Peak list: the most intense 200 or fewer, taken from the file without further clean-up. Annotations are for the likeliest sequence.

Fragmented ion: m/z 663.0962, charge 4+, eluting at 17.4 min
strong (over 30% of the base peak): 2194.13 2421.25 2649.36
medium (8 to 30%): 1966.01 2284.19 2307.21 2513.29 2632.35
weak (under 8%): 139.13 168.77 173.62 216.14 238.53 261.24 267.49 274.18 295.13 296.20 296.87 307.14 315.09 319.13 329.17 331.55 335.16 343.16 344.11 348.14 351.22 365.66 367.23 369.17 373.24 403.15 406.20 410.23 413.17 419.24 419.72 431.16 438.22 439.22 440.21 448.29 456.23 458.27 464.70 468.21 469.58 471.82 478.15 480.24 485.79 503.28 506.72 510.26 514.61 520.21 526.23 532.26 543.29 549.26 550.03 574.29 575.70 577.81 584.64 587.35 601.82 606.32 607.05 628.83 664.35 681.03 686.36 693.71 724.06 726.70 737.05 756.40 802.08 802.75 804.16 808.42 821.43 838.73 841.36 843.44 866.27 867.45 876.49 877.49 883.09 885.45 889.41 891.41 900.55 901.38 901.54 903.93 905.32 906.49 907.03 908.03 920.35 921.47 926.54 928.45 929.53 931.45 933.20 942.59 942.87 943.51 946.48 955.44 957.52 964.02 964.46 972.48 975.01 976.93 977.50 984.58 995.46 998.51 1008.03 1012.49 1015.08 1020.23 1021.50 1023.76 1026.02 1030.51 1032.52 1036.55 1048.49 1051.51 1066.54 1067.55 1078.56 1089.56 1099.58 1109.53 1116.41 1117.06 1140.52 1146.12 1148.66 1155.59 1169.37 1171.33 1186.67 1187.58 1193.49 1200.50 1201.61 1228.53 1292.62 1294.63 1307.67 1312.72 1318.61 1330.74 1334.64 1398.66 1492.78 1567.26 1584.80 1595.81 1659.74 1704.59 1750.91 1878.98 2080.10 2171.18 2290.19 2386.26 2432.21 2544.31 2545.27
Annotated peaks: 419.72 (y7++), 1012.49 (y9 +SS), 1109.53 (y10 +P), 1334.64 (y12 +PQ), 1878.98 (y16), 1966.01 (y17 +S), 693.71 (y18+++ +L), 2194.13 (y19 +D), 2307.21 (y20 +L), 2421.25 (y21 +N), 343.16 (b3 +DLN), 601.82 (b10++), 995.46 (y9-NH3), 975.01 (y17-NH3++), 2290.19 (y20-NH3), 438.22 (b4-H2O), 2649.36 (precursor)
Leading candidate: DLNLDLSKFRLPQPSSGRESPRH
Confidence: probable
PTMs: none | Chemical formula: C114H185N37O36 | Precursor error: -8.5 ppm | Cleavages seen: 11 of 22 | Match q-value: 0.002 | Observed mass: 2648.356 Da

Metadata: The sample comes from Rattus norvegicus. Fast-scan cyclic voltammetry at carbon microelectrodes was used to co-detect dopamine and met-enkephalin release in rat striatal slices under electrical stimulation of varying parameters. Peptides released from slices were captured on C18 microbeads and analysed by mass spectrometry to validate the enkephalin signals. The spectra come from peptides that were not subjected to protease digestion. Spectra from timsTOF Pro 2.